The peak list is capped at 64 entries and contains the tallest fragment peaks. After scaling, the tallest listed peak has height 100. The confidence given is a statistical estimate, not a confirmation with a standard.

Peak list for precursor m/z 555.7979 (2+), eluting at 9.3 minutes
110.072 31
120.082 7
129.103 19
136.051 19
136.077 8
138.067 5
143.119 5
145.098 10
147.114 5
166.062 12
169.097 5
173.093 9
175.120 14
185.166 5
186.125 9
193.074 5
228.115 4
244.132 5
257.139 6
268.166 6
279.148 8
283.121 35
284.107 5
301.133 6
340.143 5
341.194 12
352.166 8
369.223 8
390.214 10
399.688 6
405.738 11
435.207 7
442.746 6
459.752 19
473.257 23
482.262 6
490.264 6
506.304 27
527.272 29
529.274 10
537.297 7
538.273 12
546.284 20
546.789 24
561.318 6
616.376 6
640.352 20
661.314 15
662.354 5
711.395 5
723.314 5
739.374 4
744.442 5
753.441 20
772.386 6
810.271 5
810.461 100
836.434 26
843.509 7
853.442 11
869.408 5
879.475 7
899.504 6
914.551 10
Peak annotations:
y1 +R: 175.12
y4 +SGA: 390.21
y5 +H: 527.27
y6 +L: 640.35
y7 +L: 753.44
y8 +G: 810.46
y8²⁺: 405.74
y9²⁺ +H(+15.99): 482.26
b2 +FH(+15.99): 301.13
y9-H2O²⁺: 473.26
b2-H2O: 283.12
b3-H2O: 340.14
parent-H2O²⁺: 546.79
imm H: 110.07
imm F: 120.08
Rank 1: FH(+15.99)GLLHSGAR [fairly high]
Modified residues: oxidation on H2 | Elemental formula: C49H75N17O13 | Calculated mass: 1109.5730 Da | Mass error: +7.4 ppm | Share of listed intensity explained: 44% | Bonds covered: 7 of 9 | Neutral mass: 1109.581 Da

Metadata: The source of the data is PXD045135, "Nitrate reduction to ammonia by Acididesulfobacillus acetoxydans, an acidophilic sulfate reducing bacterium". Source organism: Acididesulfobacillus acetoxydans. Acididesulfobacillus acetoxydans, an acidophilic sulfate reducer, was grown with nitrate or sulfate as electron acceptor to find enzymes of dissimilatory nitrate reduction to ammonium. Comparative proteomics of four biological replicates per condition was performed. Experimental condition: strain: DSM 29876; material: cells; medium: anoxic basal medium with glycerol and yeast extract; time: mid-exponential phase; treatment: nitrate as electron acceptor (20 mM nitrate). Cleaved with trypsin. Setup: Orbitrap Exploris 480, HCD.